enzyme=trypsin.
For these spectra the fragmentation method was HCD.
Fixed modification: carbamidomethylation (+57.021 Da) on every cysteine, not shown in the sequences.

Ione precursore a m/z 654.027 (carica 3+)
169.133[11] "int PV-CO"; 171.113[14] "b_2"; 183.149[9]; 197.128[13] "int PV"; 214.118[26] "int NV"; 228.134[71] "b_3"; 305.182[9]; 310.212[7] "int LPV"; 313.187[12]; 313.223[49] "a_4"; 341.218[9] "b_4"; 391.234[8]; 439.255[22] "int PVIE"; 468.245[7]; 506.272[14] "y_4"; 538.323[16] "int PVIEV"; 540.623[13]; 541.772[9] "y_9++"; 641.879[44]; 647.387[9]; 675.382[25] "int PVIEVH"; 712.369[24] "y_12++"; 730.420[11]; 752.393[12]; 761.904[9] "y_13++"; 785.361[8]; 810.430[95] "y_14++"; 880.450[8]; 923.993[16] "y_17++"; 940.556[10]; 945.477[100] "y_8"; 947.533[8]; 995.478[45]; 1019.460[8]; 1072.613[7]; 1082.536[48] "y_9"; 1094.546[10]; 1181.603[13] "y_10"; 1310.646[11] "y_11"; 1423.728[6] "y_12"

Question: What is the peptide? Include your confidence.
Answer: IGGLPVIEVHPENVPAYR
Reliability: 99%
Close rivals: none

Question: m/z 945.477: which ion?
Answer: The ion y_8 accounts for m/z 945.477: the last 8 residues (PENVPAYR), charge 1+.

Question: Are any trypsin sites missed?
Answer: Count: 0.